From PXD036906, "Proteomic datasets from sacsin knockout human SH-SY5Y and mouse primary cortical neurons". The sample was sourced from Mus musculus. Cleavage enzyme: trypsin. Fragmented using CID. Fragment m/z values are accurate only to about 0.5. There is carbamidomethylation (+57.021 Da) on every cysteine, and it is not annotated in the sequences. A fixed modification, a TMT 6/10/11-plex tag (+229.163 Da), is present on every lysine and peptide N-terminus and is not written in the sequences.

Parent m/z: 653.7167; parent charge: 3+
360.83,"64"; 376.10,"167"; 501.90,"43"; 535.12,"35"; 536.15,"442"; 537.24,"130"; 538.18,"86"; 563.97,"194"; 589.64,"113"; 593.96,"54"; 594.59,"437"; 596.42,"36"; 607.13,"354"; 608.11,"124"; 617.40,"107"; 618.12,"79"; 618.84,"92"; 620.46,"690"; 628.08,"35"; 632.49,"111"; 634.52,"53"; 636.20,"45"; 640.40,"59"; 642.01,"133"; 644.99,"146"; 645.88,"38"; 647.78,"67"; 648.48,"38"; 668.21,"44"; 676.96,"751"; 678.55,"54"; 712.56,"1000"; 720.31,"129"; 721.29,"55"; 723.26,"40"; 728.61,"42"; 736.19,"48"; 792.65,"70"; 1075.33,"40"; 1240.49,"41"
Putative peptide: VIDVIGNEGLLACK
Probability correct: 0.90
PTMs: only the fixed ones; Molecular formula: C81[13C]8H153N19[15N]2O25S; Mass error: +0.3 ppm; Explained intensity: 67%; Source protein: AP-4 complex subunit epsilon-1 (Ap4e1, Q80V94); Position in protein: 1065-1078; Observed mass: 1958.128 Da
Fragment matches: 360.83 -> y4²⁺; 376.10 -> y1; 535.12 -> b8²⁺; 536.15 -> y2; 537.24 -> y2+i; 563.97 -> b9²⁺; 607.13 -> y3; 608.11 -> y3+i; 620.46 -> b10²⁺; 647.78 -> p-H2O³⁺; 676.96 -> b11²⁺; 712.56 -> b12²⁺; 720.31 -> y4; 721.29 -> y4+i